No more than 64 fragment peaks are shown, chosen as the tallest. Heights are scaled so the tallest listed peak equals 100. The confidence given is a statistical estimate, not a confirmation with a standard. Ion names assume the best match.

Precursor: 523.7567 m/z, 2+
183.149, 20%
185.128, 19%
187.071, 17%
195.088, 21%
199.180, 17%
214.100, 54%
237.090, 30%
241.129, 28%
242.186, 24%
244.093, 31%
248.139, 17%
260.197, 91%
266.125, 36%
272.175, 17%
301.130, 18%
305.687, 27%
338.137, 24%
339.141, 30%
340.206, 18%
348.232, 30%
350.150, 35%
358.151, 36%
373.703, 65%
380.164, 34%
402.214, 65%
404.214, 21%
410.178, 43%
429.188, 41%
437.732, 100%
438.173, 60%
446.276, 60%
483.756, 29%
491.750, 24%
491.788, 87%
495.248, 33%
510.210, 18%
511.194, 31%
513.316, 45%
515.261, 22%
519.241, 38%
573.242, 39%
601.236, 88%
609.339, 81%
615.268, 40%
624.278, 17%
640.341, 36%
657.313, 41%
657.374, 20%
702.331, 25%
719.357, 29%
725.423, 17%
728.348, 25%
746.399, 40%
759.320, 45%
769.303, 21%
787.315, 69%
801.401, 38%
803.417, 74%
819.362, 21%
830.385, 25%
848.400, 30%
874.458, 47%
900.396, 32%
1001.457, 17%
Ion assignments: 260.197 y2 +LK, 446.276 y3 +W, 609.339 y4 +Y, 746.399 y5 +H, 373.703 y5++, 803.417 y6 +G, 402.214 y6++, 874.458 y7 +A, 437.732 y7++, 495.248 y8++ +D, 244.093 b3 +GDA, 438.173 b5 +GH, 601.236 b6 +Y, 787.315 b7 +W, 900.396 b8 +L, 242.186 y2-H2O, 769.303 b7-H2O, 410.178 a5, 573.242 a6, 759.320 a7, 187.071 internal DA, 195.088 internal GH, 266.125 internal AGH, 301.130 internal HY, 350.150 internal YW, 358.151 internal GHY, 429.188 internal AGHY
Proposed peptide: GDAGHYWLK
Match confidence: high
Elemental formula: C49H67N13O13 | Calculated mass: 1045.4981 Da | Precursor mass error: +0.7 ppm | Backbone bonds with an ion: 8 of 8 | Species: Chlorobaculum tepidum | Specificity: one end was not made by the enzyme | Order not shown by the fragments: none

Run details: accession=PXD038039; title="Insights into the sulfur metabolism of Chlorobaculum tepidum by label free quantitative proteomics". Taxonomy: Chlorobaculum tepidum TLS. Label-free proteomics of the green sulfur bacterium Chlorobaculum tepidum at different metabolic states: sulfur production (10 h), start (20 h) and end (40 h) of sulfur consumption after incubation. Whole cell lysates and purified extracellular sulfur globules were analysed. Digestion enzyme: trypsin. Peptide fragmentation: HCD.